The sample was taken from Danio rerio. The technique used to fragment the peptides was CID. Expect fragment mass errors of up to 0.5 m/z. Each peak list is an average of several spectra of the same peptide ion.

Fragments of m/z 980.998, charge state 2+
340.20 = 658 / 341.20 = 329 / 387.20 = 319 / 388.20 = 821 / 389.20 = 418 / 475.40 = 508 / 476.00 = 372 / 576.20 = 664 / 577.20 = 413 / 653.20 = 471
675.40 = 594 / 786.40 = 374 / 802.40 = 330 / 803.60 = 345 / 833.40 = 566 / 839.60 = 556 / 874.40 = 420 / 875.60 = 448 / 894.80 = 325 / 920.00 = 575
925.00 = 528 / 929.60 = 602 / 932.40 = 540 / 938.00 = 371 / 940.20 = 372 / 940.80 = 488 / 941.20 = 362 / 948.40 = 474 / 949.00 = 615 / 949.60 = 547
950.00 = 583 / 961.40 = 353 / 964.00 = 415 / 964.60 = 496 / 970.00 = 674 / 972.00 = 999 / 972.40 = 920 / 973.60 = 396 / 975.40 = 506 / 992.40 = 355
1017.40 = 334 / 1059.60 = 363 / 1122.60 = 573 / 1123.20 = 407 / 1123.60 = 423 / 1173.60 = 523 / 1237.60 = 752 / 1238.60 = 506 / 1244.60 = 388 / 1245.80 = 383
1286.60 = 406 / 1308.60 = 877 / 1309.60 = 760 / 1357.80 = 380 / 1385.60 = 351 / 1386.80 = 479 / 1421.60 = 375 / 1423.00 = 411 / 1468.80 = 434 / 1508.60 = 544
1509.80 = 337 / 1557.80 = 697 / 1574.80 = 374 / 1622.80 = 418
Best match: IPEISIADM(ox)TAQVTSPSGK (99%)
Modifications: oxidation on M9 | Intensity explained: 33% | Cleavages seen: 12 of 18 | Order not fixed by the main ion series: I1-E3, A11-Q12, P16-K19
Peak annotations: 972.00 is parent-H2O(2+), 1308.60 is y13, 388.20 is y4, 1309.60 is y13+i, 1237.60 is y12, 576.20 is y6, 340.20 is b3, 675.40 is y7, 1122.60 is y11, 839.60 is b8, 1508.60 is y15, 475.40 is y5, 975.40 is y10, 1238.60 is y12+i, 874.40 is y9, 1286.60 is b12, 1421.60 is y14